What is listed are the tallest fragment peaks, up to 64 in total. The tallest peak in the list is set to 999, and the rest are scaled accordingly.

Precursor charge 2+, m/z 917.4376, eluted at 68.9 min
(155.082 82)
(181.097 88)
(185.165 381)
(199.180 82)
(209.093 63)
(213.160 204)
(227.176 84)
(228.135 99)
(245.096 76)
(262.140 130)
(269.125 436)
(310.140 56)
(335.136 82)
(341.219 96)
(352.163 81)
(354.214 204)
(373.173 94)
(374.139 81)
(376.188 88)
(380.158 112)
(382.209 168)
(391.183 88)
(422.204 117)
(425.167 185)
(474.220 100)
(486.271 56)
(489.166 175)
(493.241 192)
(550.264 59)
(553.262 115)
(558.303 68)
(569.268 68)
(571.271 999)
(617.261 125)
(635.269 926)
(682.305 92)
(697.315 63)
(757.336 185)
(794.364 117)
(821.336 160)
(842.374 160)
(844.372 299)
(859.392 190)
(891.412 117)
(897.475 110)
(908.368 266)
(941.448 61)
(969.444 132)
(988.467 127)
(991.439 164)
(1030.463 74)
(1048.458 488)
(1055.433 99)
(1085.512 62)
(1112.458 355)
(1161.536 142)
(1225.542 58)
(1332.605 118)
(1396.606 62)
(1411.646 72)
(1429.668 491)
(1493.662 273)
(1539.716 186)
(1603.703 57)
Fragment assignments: y2 +DK = 262.140, y3 +E = 391.183, y5 +PM(+15.99) = 635.269, y7 +GE = 821.336, y8 +S = 908.368, y9 +F = 1055.433, y10 +G = 1112.458, y11 +L = 1225.542, y13 +GN = 1396.606, y14 +P = 1493.662, b2 +IV = 213.160, b3 +Q = 341.219, y3-H2O = 373.173, y4-CH4SO = 474.220, y5-CH4SO = 571.271, y5-H2O = 617.261, y7-CH4SO = 757.336, y8-CH4SO = 844.372, y9-CH4SO = 991.439, y10-CH4SO = 1048.458, y11-CH4SO = 1161.536, y13-CH4SO = 1332.605, y14-CH4SO = 1429.668, y15-H2O = 1603.703, a2 = 185.165, int(PGN) = 269.125, int(EPM(+15.99)) = 374.139, int(VQPG) = 382.209, int(PM(+15.99)ED) = 489.166
Assignment: IVQPGNLGFSGEPM(+15.99)EDK - almost certain
Elemental formula: C79H124N20O28S
Bond coverage: 11 of 16
Measured neutral mass: 1832.861 Da

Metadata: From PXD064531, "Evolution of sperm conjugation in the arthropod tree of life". Conditions of this sample: organism: Cuerna striata; material: spermatostyles (pooled from several males); extract: SDS-PAGE gel slice, in-gel tryptic digest; fraction: gel slice 3. The enzyme used for digestion was trypsin. The instrument in this experiment was Orbitrap Fusion Lumos.